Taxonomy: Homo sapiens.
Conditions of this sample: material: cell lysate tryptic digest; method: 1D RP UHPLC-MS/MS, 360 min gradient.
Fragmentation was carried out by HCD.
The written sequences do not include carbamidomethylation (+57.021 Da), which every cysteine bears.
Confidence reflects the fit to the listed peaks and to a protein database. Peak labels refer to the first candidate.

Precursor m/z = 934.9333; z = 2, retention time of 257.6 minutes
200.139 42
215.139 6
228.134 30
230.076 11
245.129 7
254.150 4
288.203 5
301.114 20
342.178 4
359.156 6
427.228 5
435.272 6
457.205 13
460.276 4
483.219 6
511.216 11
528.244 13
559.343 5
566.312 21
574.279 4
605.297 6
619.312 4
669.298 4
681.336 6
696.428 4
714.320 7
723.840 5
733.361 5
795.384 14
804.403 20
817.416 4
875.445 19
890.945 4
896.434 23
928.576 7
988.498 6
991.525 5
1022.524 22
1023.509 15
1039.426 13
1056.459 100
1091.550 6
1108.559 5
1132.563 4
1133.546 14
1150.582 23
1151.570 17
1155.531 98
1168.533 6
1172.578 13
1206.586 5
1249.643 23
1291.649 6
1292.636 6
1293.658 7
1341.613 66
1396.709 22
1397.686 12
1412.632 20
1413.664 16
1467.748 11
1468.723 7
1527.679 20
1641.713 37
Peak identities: 200.14 a2, 228.13 b2, 230.08 internal ND, 288.20 y2, 301.11 internal NDA, 342.18 b3, 435.27 y3, 457.21 b4, 511.22 b5-NH3, 528.24 b5, 566.31 y4, 681.34 y5, 714.32 b6, 795.38 y6, 896.43 y7, 1039.43 y8-NH3, 1056.46 y8, 1155.53 y9, 1341.61 y10, 1412.63 y11, 1527.68 y12, 1641.71 y13
ID: NINDAWVCTNDMFRL (confidence 0.99)
Monoisotopic mass: 1867.8345 Da | Precursor error: +9.4 ppm | Species: Homo sapiens | Observed mass: 1867.852 Da | Order not fixed by the main ion series: N1-I2, R14-L15